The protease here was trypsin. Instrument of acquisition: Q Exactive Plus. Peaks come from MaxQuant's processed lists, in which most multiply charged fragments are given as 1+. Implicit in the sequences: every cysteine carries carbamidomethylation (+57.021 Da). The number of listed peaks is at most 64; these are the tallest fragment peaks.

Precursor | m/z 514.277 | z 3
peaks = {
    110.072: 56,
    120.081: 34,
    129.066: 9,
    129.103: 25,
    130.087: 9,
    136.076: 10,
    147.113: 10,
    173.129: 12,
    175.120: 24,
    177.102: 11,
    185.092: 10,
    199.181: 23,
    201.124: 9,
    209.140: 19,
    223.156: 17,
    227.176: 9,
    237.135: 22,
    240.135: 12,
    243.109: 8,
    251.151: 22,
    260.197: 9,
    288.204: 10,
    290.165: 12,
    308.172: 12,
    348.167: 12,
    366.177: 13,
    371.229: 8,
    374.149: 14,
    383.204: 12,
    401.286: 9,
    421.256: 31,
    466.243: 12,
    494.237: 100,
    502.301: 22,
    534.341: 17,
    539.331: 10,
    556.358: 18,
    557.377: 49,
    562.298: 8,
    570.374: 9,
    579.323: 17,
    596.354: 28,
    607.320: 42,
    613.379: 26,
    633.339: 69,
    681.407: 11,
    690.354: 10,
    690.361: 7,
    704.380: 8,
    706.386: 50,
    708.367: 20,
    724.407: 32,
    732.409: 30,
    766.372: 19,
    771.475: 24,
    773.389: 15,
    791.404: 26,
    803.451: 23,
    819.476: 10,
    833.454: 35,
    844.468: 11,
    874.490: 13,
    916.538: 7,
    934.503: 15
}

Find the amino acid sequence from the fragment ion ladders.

Charge 3+ and m/z 514.277 put the neutral mass of the precursor at 1539.809 Da.

The y ladder begins at 19.018 (water plus a proton) and is read from the C-terminus:
y1 147.113: +128.095 = K
y2 260.197: +113.084 = L/I
y4 502.301: +242.104 = maybe N + Q; order not shown
y5 633.339: +131.038 = M
y6 732.409: +99.070 = V
y7 833.454: +101.045 = T
y8 934.503: +101.049 = T
Beyond the last y ion, up to the whole peptide (MH+): 606.31 = a gap that this step does not resolve

Reading from the N-terminal end, the b series starts at a proton (1.007):
b2 251.151: +250.144 = maybe H + L/I; order not shown
b3 366.177: +115.026 = D
b4 494.237: +128.060 = Q
b5 607.320: +113.083 = L/I
b6 708.367: +101.047 = T

The steps fix (250.144 Da)DQLTTVM(242.104 Da)LK, where a mass stands for residues that they leave open. Mass does not tell L from I, so L stands for either.

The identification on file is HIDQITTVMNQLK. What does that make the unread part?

The gap of 250.144 is HI, calculated 250.143.
The gap of 242.104 is NQ, calculated 242.102.
Peptide mass: 1539.808 Da (calculated).

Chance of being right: 0.99
Ion assignments:
y1: 147.113
y2: 260.197
y4: 502.301
y5: 633.339
y6: 732.409
y7: 833.454
y8: 934.503
b2: 251.151
b3: 366.177
b4: 494.237
b5: 607.320
b6: 708.367
y1-H2O: 129.103
y1-NH3: 130.087
y3-NH3: 371.229
y10-H2O++: 579.323
b3-H2O: 348.167
b6-H2O: 690.354
b7-H2O: 791.404
a2: 223.156
a4: 466.243
internal TV-CO: 173.129
internal TV: 201.124
internal NQ: 243.109
internal MNQ: 374.149
immonium H: 110.072